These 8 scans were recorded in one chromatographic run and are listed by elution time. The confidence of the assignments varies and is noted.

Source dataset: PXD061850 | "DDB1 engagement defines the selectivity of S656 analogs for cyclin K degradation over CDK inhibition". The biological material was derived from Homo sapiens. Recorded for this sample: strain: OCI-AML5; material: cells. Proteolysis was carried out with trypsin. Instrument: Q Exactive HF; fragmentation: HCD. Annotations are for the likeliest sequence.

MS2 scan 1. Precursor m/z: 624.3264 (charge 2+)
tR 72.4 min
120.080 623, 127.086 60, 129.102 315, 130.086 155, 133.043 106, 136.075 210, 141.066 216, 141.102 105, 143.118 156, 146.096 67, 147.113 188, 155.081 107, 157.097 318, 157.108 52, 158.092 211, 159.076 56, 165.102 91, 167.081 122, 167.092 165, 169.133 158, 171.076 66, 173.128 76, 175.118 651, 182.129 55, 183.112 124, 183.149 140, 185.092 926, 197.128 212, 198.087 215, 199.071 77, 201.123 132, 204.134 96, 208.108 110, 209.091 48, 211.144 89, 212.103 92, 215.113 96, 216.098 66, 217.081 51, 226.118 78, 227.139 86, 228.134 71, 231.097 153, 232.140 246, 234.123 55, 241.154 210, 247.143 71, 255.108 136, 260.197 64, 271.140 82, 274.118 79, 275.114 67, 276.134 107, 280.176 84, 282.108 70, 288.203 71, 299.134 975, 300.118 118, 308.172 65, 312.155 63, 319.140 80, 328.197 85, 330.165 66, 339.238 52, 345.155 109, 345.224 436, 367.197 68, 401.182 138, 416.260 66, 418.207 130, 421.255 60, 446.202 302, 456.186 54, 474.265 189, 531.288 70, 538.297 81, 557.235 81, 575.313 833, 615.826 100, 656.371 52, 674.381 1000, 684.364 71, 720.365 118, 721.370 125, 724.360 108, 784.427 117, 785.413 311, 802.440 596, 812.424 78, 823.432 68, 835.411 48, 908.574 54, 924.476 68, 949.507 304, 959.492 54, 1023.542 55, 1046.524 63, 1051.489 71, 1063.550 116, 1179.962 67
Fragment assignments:
175.12,y1
232.14,y2
345.22,y3
474.27,y4
575.31,y5
674.38,y6
802.44,y7
949.51,y8
1063.55,y9
185.09,b2
299.13,b3
446.20,b4
157.11,y1-H2O
158.09,y1-NH3
215.11,y2-NH3
328.20,y3-NH3
656.37,y6-H2O
784.43,y7-H2O
785.41,y7-NH3
1046.52,y9-NH3
167.08,b2-H2O
282.11,b3-NH3
557.24,b5-NH3
157.10,a2
271.14,a3
418.21,a4
173.13,internal VT-CO
183.11,internal VT-H2O
201.12,internal VT
228.13,internal QV
231.10,internal TE
276.13,internal FQ
312.16,internal VTE-H2O
319.14,internal GNF
330.17,internal VTE
120.08,imm(F)
Leading candidate: (+26)-TGNFQVTELGR (prob. 90%)
Calculated monoisotopic mass: 1246.6306 Da; Cleavages seen: 9 of 10; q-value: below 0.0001; Protein's organism: Homo sapiens

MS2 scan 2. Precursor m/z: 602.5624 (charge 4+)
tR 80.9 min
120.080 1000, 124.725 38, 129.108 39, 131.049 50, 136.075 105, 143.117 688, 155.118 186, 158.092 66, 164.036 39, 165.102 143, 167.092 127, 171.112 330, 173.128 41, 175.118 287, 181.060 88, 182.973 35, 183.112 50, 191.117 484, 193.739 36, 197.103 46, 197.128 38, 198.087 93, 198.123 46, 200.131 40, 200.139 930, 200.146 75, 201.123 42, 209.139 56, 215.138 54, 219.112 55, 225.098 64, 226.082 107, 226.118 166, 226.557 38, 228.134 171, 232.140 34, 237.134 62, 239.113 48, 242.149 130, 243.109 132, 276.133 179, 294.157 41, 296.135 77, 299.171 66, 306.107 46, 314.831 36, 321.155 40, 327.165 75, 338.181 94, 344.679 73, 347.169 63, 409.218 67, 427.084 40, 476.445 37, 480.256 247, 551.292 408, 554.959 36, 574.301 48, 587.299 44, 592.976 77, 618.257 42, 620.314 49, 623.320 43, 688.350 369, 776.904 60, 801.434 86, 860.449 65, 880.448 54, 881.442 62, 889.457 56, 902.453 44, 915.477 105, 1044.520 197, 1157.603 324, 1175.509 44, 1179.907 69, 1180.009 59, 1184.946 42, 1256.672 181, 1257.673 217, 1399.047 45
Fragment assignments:
175.12,y1
338.18,y2
409.22,y3
480.26,y4
551.29,y5
344.68,y6²⁺
801.43,y7
915.48,y8
1044.52,y9
1157.60,y10
1256.67,y11
228.13,b2
299.17,b3
574.30,b5
860.45,b15²⁺
158.09,y1-NH3
321.16,y2-NH3
200.14,a2
143.12,internal VA-CO
171.11,internal VA
191.12,internal AF-CO
198.12,internal PQ-CO
209.14,internal HV-CO
219.11,internal AF
226.12,internal PQ
237.13,internal HV
239.11,internal TH
243.11,internal QN
276.13,internal FQ
327.17,internal PQT
347.17,internal AFQ
120.08,imm(F)
136.08,imm(Y)
1257.67,y11 M+1
Leading candidate: (cam)-AVAFQNPQTHVIENLHAAAYR (prob. 65%); else other (prob. 35%)

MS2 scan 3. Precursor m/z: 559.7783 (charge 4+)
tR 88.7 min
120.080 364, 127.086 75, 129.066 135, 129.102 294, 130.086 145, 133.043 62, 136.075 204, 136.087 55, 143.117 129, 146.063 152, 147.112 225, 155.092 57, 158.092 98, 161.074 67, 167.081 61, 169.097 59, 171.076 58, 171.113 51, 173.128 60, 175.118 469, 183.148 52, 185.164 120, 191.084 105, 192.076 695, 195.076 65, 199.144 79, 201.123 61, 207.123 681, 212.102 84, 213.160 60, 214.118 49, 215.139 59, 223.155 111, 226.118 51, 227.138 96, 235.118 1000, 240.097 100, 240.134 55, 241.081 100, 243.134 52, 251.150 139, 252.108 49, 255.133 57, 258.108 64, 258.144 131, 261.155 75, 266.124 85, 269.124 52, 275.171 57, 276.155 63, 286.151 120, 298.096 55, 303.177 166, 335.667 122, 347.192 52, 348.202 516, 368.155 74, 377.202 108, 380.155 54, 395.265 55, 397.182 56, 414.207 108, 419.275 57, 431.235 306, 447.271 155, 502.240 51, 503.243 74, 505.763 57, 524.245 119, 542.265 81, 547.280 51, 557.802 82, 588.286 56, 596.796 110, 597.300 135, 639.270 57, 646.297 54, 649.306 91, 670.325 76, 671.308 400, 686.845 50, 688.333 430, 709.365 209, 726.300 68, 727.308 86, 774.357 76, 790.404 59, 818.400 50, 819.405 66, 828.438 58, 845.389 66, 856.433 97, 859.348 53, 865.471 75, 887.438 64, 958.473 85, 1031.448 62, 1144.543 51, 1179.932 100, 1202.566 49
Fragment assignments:
175.12,y1
303.18,y2
431.24,y3
688.33,y5
235.12,b2
348.20,b3
447.27,b4
709.37,b6
856.43,b7
596.80,b10²⁺
158.09,y1-NH3
286.15,y2-NH3
414.21,y3-NH3
542.27,y4-H2O
670.33,y5-H2O
671.31,y5-NH3
335.67,y5-H2O²⁺
588.29,b10-NH3²⁺
207.12,a2
419.28,a4
828.44,a7
143.12,internal GI-CO
171.11,internal GI
185.16,internal IV-CO
213.16,internal IV
223.16,internal HI-CO
240.10,internal QE-H2O
251.15,internal HI
258.11,internal QE
266.12,internal HQ
120.08,imm(F)
597.30,b10²⁺ M+1
Leading candidate: (+26)-AHIVFDFHQAADGIQEQQR (prob. 90%)
Calculated monoisotopic mass: 2235.0821 Da; Cleavages seen: 10 of 18; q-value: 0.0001; Protein's organism: Homo sapiens

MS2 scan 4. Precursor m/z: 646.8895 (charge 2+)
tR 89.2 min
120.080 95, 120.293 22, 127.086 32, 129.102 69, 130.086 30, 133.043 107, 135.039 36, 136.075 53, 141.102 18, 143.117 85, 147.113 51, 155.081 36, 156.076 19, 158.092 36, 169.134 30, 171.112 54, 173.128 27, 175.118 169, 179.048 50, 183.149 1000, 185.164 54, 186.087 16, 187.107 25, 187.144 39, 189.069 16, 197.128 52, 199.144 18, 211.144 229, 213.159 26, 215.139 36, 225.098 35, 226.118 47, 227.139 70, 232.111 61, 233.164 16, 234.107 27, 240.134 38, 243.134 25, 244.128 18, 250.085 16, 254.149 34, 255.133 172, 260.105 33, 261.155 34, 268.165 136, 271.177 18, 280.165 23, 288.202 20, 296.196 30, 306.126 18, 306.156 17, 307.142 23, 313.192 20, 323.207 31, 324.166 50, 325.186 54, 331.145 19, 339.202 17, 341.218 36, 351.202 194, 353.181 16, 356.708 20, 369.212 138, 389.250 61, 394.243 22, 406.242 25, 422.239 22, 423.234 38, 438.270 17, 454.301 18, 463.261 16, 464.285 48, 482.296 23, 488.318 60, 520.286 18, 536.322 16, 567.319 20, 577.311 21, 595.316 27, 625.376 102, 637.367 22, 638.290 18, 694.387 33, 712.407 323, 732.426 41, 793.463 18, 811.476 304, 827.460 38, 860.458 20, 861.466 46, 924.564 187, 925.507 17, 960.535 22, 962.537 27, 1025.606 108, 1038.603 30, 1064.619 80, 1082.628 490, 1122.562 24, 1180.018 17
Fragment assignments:
175.12,y1
288.20,y2
389.25,y3
488.32,y4
625.38,y5
712.41,y6
356.71,y6²⁺
811.48,y7
406.24,y7²⁺
924.56,y8
1025.61,y9
1082.63,y10
211.14,b2
268.17,b3
369.21,b4
482.30,b5
158.09,y1-NH3
271.18,y2-NH3
793.46,y7-H2O
1064.62,y10-H2O
351.20,b4-H2O
464.29,b5-H2O
183.15,a2
341.22,a4
454.30,a5
143.12,internal LG-CO
171.11,internal LG
185.16,internal LV-CO
187.11,internal VS
187.14,internal TL-CO
197.13,internal TL-H2O
213.16,internal LV
215.14,internal TL
225.10,internal SH
306.16,internal VSH-H2O
324.17,internal VSH
423.23,internal VSHV
Leading candidate: (+26)-ALGTLVSHVTLR (prob. 85%); else other (prob. 15%)
Calculated monoisotopic mass: 1291.7612 Da; Cleavages seen: 10 of 11; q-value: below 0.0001; Protein's organism: Homo sapiens

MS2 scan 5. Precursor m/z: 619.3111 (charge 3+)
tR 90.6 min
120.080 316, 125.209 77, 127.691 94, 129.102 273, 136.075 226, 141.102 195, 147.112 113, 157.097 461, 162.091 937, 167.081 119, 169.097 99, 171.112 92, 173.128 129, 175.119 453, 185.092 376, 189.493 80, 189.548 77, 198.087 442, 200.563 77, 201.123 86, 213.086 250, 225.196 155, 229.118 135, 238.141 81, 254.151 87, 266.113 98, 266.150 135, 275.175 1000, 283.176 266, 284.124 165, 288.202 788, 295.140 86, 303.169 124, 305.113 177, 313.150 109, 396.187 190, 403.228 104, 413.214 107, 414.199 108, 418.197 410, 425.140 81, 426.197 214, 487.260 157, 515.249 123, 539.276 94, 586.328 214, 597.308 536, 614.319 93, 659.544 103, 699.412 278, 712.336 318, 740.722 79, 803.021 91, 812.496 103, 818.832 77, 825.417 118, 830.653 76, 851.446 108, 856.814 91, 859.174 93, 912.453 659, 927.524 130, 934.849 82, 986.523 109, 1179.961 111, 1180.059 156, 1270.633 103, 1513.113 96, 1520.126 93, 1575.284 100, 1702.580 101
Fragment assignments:
175.12,y1
288.20,y2
403.23,y3
597.31,y5
712.34,y6
825.42,y7
413.21,y7²⁺
912.45,y8
1270.63,y12
303.17,b2
418.20,b3
515.25,b4
275.18,a2
284.12,internal DPA
313.15,internal PASG
414.20,internal PASGT
425.14,internal DGHD
136.08,imm(Y)
Leading candidate: (+26)-LYDPASGTISLDGHDIR (prob. 90%)
Calculated monoisotopic mass: 1854.9112 Da; Cleavages seen: 11 of 16; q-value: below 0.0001; Protein's organism: Homo sapiens

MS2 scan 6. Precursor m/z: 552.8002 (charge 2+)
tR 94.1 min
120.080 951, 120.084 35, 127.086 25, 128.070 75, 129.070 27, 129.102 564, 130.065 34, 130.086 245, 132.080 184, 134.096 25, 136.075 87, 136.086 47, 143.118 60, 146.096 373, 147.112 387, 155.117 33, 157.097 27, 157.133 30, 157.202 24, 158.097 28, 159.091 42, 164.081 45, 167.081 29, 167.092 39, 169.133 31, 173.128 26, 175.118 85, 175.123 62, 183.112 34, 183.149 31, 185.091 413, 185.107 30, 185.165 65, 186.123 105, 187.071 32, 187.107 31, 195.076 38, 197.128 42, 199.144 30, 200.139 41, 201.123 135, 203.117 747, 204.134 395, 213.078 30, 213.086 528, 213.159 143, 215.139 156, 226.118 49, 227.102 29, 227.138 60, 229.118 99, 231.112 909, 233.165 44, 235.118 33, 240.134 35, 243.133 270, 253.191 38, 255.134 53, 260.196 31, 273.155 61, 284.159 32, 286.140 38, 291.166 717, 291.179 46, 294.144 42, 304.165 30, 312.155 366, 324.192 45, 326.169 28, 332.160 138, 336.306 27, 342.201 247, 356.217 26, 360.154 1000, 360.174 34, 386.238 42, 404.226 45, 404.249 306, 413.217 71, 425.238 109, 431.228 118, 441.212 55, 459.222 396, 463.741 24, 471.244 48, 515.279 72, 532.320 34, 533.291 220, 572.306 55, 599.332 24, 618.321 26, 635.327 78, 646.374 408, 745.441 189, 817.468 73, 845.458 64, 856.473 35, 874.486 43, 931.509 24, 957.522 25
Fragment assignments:
147.11,y1
204.13,y2
291.17,y3
404.25,y4
533.29,y5
646.37,y6
745.44,y7
874.49,y8
931.51,y9
231.11,b2
360.15,b3
459.22,b4
572.31,b5
129.10,y1-H2O
130.09,y1-NH3
186.12,y2-H2O
187.11,y2-NH3
273.16,y3-H2O
386.24,y4-H2O
515.28,y5-H2O
856.47,y8-H2O
441.21,b4-H2O
146.10,a1
203.12,a2
332.16,a3
431.23,a4
173.13,internal IS-CO
183.11,internal IS-H2O
185.17,internal VL-CO
187.07,internal GE
201.12,internal IS
213.16,internal VL
215.14,internal LE-CO
229.12,internal EV
243.13,internal LE
286.14,internal GEV
324.19,internal EVL-H2O
342.20,internal EVL
356.22,internal LEI
471.24,internal EVLE
120.08,imm(F)
Leading candidate: (+26)-FGEVLEISGK (prob. 90%)
Calculated monoisotopic mass: 1103.5863 Da; Cleavages seen: 9 of 9; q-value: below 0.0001; Protein's organism: Homo sapiens

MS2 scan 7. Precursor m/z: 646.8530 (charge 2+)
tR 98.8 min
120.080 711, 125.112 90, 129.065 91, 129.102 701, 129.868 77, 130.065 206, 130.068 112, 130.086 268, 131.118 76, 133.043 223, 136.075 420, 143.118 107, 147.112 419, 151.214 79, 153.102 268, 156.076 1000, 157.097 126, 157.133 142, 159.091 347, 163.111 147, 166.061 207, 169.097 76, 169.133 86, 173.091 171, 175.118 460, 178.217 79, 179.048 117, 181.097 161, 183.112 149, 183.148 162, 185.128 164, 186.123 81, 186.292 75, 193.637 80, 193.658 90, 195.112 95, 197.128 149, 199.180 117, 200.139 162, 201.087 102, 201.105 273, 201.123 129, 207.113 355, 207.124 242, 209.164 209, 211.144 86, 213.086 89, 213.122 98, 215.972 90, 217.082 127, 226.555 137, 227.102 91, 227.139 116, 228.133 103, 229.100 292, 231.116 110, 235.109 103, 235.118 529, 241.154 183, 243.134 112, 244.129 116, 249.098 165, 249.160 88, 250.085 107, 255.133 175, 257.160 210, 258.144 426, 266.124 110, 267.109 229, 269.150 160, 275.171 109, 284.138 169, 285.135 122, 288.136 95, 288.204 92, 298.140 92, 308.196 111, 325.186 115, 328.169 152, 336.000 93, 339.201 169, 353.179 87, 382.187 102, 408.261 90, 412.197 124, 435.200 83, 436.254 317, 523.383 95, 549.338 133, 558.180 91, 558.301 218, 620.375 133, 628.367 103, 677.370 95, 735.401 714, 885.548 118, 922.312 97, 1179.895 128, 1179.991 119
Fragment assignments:
147.11,y1
275.17,y2
558.30,y4
308.20,b3
436.25,b4
549.34,b5
620.38,b6
735.40,b7
129.10,y1-H2O
130.09,y1-NH3
257.16,y2-H2O
258.14,y2-NH3
209.16,a2
408.26,a4
159.09,imm(W)
Leading candidate: (+26)-PLAQLADPWQK (prob. 85%); else other (prob. 15%)
Calculated monoisotopic mass: 1291.6925 Da; Cleavages seen: 7 of 10; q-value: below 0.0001; Protein's organism: Homo sapiens

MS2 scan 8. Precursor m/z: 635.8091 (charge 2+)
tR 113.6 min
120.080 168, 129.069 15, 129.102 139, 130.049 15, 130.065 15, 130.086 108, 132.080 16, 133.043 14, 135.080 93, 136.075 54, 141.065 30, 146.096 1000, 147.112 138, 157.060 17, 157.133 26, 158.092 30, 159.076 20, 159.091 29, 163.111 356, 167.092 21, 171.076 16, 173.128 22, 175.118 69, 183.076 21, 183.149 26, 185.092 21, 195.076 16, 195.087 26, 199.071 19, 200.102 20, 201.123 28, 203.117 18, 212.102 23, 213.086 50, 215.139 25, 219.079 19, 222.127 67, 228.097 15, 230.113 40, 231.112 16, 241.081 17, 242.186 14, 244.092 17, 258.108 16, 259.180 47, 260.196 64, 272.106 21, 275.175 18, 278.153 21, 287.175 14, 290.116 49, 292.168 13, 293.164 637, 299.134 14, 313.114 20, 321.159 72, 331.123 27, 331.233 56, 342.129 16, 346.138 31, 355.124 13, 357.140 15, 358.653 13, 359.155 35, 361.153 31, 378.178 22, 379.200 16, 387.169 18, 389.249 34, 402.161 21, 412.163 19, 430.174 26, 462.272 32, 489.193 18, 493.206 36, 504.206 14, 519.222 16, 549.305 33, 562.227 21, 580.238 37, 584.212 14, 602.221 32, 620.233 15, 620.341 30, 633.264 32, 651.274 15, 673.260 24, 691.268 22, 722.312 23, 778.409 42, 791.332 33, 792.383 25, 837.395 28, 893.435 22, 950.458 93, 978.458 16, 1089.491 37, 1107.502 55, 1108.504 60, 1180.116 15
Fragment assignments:
147.11,y1
260.20,y2
331.23,y3
462.27,y4
549.31,y5
620.34,y6
778.41,y8
893.44,y9
950.46,y10
321.16,b2
378.18,b3
493.21,b4
580.24,b5
651.27,b6
722.31,b7
129.10,y1-H2O
130.09,y1-NH3
242.19,y2-H2O
562.23,b5-H2O
633.26,b6-H2O
791.33,b8-H2O
146.10,a1
293.16,a2
141.07,internal SA-H2O
159.08,internal SA
212.10,internal SAA-H2O
219.08,internal SM
230.11,internal SAA
272.11,internal ASM-H2O
290.12,internal ASM
331.12,internal GDSA
361.15,internal AASM
120.08,imm(F)
Leading candidate: (+26)-FFGDSAASMAIK (prob. 90%)
Calculated monoisotopic mass: 1269.6064 Da; Cleavages seen: 10 of 11; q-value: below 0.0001; Protein's organism: Homo sapiens